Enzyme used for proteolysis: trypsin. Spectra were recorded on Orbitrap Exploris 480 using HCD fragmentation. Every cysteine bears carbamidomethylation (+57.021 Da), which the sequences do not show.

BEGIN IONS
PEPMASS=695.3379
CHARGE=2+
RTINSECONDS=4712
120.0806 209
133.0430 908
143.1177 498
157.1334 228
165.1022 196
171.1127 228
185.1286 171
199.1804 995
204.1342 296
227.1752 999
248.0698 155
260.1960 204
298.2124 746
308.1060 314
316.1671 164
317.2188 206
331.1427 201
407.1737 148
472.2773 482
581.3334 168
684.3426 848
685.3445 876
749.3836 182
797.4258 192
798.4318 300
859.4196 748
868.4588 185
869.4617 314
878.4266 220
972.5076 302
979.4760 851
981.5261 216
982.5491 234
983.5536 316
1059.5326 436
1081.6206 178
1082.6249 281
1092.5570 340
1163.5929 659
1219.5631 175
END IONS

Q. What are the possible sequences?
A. GLCSIYDTYLGK
Confidence: 99%

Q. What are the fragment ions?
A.
133.0430  C(cam) immonium
143.1177  a2
171.1127  b2
204.1342  y2
317.2188  y3
331.1427  b3
581.3334  y5
859.4196  y7
972.5076  y8
1059.5326  y9
1219.5631  y10
Likely interfering peptide: LLAITENYPDLK, 2+, precursor 695.39. Ions: b2 227.1752, y2 260.1960, b3 298.2124, y4 472.2773, y6 749.3836, y7 878.4266, y8 979.4760, y9 1092.5570, y10 1163.5929